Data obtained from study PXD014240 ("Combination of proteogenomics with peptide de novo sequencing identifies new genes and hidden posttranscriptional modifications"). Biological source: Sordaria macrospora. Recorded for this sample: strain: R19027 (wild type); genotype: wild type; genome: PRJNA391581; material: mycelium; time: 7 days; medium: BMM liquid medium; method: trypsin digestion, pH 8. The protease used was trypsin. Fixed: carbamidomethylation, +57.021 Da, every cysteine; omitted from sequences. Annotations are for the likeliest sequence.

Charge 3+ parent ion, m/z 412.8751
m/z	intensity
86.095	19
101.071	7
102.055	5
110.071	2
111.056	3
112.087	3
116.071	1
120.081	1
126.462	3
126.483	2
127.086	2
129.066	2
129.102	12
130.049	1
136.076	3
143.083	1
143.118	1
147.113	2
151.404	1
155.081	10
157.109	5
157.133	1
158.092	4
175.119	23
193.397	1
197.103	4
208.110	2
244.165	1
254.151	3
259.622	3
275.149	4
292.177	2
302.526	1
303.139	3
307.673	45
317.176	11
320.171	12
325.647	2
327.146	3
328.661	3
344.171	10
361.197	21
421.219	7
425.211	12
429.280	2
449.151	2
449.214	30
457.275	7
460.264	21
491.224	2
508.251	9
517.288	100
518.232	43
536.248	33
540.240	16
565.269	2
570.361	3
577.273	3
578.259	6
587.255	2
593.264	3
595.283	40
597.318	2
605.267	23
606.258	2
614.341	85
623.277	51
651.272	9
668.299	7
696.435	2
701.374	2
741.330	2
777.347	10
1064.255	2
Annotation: 175.12: y1 +R, 361.20: y2 +W, 460.26: y3 +V, 517.29: y4 +G, 614.34: y5 +P, 307.67: y5 2+, 701.37: y6 +S, 320.17: b2 +RY, 449.21: b3 +E, 536.25: b4 +S, 623.28: b5 +S, 777.35: b7 +PG, 157.11: y1-H2O, 158.09: y1-NH3, 344.17: y2-NH3, 597.32: y5-NH3, 518.23: b4-H2O, 259.62: b4-H2O 2+, 605.27: b5-H2O, 303.14: b5-H2O 2+, 292.18: a2, 421.22: a3, 508.25: a4, 595.28: a5, 127.09: int(PG-CO), 155.08: int(PG), 254.15: int(PGV), 102.06: immonium E, 112.09: immonium R-NH3, 136.08: immonium Y
Peptide call: RYESSPGVWR, 99%
Modified residues: none
Formula: C55H81N17O16
Calculated mass: 1235.6047 Da
Mass error: -1.0 ppm
Explained intensity: 78%
Backbone bonds with an ion: 8 of 9
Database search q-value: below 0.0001
Taxon: Sordaria macrospora
Measured neutral mass: 1235.603 Da
Order not fixed by the main ion series: R1-Y2
Probably co-isolated: TKGGLLQDSYR, 3+, precursor 413.22. Ions: 425.21: y3, 457.28: b5, 540.24: y4, 570.36: b6, 668.30: y5